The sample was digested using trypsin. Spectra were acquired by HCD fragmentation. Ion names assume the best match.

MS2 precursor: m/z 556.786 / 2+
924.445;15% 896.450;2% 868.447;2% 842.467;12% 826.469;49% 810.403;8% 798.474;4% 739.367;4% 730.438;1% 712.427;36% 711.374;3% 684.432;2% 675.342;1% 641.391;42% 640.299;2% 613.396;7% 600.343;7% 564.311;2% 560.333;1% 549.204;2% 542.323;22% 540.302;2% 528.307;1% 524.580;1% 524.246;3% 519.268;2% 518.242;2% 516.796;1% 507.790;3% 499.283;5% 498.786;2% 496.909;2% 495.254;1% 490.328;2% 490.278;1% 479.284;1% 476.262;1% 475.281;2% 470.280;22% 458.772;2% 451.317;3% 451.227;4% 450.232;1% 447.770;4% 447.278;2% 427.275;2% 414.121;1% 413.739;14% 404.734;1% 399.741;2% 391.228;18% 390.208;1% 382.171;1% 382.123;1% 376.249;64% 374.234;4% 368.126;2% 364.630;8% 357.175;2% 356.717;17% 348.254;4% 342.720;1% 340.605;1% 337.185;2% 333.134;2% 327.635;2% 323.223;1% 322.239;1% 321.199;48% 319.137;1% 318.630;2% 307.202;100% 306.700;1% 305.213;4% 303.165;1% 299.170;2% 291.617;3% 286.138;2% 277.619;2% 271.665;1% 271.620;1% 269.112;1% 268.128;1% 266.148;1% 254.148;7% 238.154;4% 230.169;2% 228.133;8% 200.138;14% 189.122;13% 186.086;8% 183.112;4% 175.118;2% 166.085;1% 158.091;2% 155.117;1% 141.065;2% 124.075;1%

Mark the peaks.
  189.122 y2
  286.138 y3-NH3
  299.170 int(ANI)
  303.165 y3
  305.213 whole tag
  348.254 a1
  357.175 y4-NH3
  376.249 b1
  507.790 precursor-H3PO4 2+
  542.323 b3-H3PO4
  549.204 int(PS(ph)VAN)
  640.299 b3
  641.391 b4-H3PO4
  711.374 a4
  712.427 b5-H3PO4
  739.367 b4
  810.403 b5
  826.469 b6-H3PO4
  896.450 a6
  924.445 b6

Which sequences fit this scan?
(tmtpro)-APS(ph)VANIG
Probability correct: 0.99

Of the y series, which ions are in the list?
y2 and y3.

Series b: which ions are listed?
b1, b3, b4, b5 and b6.

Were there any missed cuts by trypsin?
Missed cleavages: none.

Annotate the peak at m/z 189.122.
The peak at m/z 189.122 is assigned to y2, which represents the last 2 residues (IG), charge 1+.